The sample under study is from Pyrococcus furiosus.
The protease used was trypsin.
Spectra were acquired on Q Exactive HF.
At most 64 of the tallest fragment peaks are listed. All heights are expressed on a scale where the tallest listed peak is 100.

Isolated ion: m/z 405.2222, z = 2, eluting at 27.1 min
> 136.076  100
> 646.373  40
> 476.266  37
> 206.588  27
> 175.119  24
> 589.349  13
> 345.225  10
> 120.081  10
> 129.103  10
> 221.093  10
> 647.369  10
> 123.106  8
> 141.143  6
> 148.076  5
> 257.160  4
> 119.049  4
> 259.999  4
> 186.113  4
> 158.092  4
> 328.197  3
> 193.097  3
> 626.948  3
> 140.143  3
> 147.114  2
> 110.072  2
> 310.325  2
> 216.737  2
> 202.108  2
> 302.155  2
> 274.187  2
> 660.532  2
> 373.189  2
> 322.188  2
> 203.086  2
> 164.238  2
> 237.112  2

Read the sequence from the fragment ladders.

For precursor m/z 405.2222 and charge 2+: neutral mass 808.430 Da.

y ions: C-terminus first, starting mass water plus a proton (19.018):
y1 175.119: +156.101 = R
y2 274.187: +99.068 = V
y3 345.225: +71.038 = A
y4 476.266: +131.041 = M
y5 589.349: +113.083 = L/I
y6 646.373: +57.024 = G
From the final y ion to the full peptide (MH+): 163.06 = Y

Assigned peptide YGIMAVR, theoretical mass 808.427 Da. Telling L from I takes more than these masses.

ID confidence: 99%
Matched peaks: imm. Y 136.076; y6 646.373; y4 476.266; y1 175.119; y5 589.349; y3 345.225; b2 221.093; y2-NH3 257.160; y1-NH3 158.092; y3-NH3 328.197; a2 193.097; GIM internal 302.155; y2 274.187; GIMA internal 373.189; MA internal 203.086